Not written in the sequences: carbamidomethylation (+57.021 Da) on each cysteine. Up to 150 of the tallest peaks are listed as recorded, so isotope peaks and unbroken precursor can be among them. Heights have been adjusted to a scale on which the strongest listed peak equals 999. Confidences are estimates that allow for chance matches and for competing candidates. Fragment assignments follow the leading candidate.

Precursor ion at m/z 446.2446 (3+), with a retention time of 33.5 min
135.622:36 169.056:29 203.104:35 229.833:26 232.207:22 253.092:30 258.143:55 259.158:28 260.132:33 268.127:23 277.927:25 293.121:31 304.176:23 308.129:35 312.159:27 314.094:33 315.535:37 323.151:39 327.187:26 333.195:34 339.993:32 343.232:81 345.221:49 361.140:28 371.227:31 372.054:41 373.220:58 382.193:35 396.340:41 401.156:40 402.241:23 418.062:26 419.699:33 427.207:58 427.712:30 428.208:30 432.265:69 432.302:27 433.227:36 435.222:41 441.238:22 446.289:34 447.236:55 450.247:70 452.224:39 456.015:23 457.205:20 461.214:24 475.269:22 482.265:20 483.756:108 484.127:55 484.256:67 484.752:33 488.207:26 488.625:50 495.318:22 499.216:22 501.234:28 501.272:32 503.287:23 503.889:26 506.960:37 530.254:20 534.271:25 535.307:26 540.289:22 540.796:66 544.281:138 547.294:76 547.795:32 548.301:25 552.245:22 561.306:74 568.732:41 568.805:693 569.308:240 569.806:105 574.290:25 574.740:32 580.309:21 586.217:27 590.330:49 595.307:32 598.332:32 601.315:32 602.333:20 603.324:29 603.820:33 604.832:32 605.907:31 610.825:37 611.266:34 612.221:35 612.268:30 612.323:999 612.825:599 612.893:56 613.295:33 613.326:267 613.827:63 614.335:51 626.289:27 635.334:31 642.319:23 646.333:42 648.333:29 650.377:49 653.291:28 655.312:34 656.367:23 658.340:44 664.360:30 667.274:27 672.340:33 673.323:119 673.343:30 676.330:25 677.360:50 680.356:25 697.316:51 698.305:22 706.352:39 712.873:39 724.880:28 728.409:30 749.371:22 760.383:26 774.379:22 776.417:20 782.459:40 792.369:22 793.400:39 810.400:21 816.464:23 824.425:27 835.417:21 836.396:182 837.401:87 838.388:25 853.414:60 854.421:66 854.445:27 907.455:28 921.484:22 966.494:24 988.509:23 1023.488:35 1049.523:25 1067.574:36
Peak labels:
- y4, 432.27
- y5, 561.31
- y7, 853.41
- y7²⁺, 427.21
- y8, 966.49
- y8²⁺, 483.76
- y9²⁺, 540.29
- y10²⁺, 568.81
- y11²⁺, 612.32
- b3, 258.14
- b4, 371.23
- b7, 776.42
- y5-NH3, 544.28
- y6-H2O, 672.34
- y6-NH3, 673.32
- y7-H2O, 835.42
- y7-NH3, 836.40
- y11-H2O²⁺, 603.32
- y11-NH3²⁺, 603.82
- b9-H2O, 988.51
- b11-H2O²⁺, 601.32
- y7²⁺ iso1, 427.71
- y8²⁺ iso1, 484.26
- y10²⁺ iso1, 569.31
- y10²⁺ iso2, 569.81
- y11²⁺ iso1, 612.83
- y11²⁺ iso2, 613.33
- y11²⁺ iso3, 613.83
- y7-NH3 iso1, 837.40
Peptide candidates:
  ISGLIYEETRGV (98%)
Elemental formula: C59H97N15O20 | Intensity explained: 52% | Protein match: Histone H4 (H4C1, P62805) | Position in protein: 47-58 | Termini: one end was not made by the enzyme | Residues the ladder does not order: Y6-E7, T9-V12

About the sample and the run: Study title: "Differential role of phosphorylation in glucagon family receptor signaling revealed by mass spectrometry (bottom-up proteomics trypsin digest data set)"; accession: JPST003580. Sample origin: Homo sapiens. Conditions of this sample: strain: FreeStyle 293-F; material: cells; treatment: vehicle (DMSO); time: 10 min. Proteins were cut into peptides with trypsin.